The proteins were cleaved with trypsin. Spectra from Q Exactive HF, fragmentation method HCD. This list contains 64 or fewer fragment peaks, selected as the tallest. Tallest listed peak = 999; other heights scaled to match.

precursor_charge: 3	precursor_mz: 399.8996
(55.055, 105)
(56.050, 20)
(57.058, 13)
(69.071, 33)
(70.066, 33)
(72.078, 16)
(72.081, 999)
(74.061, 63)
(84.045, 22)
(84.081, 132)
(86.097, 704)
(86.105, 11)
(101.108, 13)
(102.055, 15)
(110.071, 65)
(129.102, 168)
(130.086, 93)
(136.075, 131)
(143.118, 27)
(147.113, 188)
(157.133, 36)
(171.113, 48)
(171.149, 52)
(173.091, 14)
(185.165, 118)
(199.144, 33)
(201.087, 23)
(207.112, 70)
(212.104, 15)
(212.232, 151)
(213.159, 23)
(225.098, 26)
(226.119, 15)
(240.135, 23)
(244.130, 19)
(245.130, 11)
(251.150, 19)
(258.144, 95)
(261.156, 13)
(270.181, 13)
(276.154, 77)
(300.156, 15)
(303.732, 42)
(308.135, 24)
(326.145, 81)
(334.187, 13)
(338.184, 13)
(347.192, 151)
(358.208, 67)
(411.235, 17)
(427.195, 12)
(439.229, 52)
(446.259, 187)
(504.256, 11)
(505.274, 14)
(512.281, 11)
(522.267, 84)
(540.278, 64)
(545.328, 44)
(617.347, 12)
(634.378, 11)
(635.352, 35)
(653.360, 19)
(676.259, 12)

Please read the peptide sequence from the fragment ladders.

For precursor m/z 399.8996 and charge 3+: neutral mass 1196.677 Da.

y ions in order from the C-terminus, measured from water plus a proton (19.018):
y1 147.113: +128.095 = K
y2 276.154: +129.041 = E
y3 347.192: +71.038 = A
y4 446.259: +99.067 = V
y5 545.328: +99.069 = V
Going from the last y ion to the whole peptide (MH+): 652.36 = unidentified residues

b ladder from the N-terminus, baseline proton = 1.007:
b(n) 326.145: +325.138 = unidentified residues
b(n) 439.229: +113.084 = L/I
b(n) 540.278: +101.049 = T
b(n) 653.360: +113.082 = L/I

The steps fix [325.138]LTLVVAEK, where a mass stands for residues that they leave open. Any L could be I.

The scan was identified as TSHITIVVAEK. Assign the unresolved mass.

325.138 = TSH (calculated 325.139)
Whole peptide: calculated 1196.676 Da, measured 1196.677.

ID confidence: 99%
Ions assigned:
imm(V): 72.08
y1++: 74.06
imm(E-H2O): 84.05
imm(K-NH3): 84.08
imm(L/I): 86.10
imm(K): 101.11
imm(E): 102.06
imm(H): 110.07
y1-H2O: 129.10
y1-NH3: 130.09
int(VA-CO): 143.12
y1: 147.11
int(VA): 171.11
int(VV-CO): 171.15
int(AE-CO): 173.09
int(IV-CO): 185.17
int(VV): 199.14
int(AE): 201.09
int(IV): 213.16
int(SH): 225.10
int(HI): 251.15
y2-H2O: 258.14
int(VVA): 270.18
y2: 276.15
int(VAE): 300.16
b3-H2O: 308.14
b3: 326.15
int(SHI): 338.18
y3: 347.19
a4: 411.24
b4: 439.23
y4: 446.26
a5: 512.28
b5-H2O: 522.27
b5: 540.28
y5: 545.33
b6-H2O: 635.35
b6: 653.36